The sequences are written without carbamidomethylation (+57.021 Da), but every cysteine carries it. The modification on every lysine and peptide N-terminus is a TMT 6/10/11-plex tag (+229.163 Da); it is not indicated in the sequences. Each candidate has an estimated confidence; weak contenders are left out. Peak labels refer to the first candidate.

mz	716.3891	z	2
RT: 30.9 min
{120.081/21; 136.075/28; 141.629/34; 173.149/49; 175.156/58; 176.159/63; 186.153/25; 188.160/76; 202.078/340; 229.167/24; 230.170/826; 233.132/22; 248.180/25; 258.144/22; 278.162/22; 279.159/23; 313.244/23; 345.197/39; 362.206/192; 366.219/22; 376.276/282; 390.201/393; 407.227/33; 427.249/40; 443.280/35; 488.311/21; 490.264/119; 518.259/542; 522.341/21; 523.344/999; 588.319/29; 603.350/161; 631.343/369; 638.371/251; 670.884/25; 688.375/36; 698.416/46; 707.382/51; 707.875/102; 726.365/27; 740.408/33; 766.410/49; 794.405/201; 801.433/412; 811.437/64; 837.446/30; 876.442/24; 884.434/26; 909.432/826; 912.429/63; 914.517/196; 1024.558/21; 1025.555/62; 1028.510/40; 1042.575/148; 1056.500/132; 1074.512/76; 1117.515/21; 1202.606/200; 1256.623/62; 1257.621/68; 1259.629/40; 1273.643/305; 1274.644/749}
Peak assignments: 376.276 = y(1) +K, 523.344 = y(2) +F, 638.371 = y(3) +D, 801.433 = y(4) +Y, 914.517 = y(5) +I, 1042.575 = y(6) +Q, 390.201 = b(1) +C, 518.259 = b(2) +Q, 631.343 = b(3) +I, 794.405 = b(4) +Y, 909.432 = b(5) +D, 1056.500 = b(6) +F, 1024.558 = y(6)-H2O, 1025.555 = y(6)-NH3, 362.206 = a(1), 490.264 = a(2), 603.350 = a(3), 766.410 = a(4), 1028.510 = a(6), 707.382 = precursor-H2O^2, 707.875 = precursor-NH3^2, 120.081 = imm F, 136.075 = imm Y, 230.170 = intact tag
Possible peptides:
- CQIYDFK (99%)
Formula: C60[13C]8H104N12[15N]2O17S
Calculated mass: 1430.7634 Da
Share of listed intensity explained: 69%
Backbone bonds with an ion: 6 of 6
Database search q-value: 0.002
Order not fixed by the main ion series: none

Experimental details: The sample derives from Chryseobacterium sp. P567. The sample: strain: WX1; material: cells; time: 24 h; medium: doxycycline degradation medium. Proteins were proteolysed with trypsin. Acquisition: HCD on Orbitrap Exploris 480.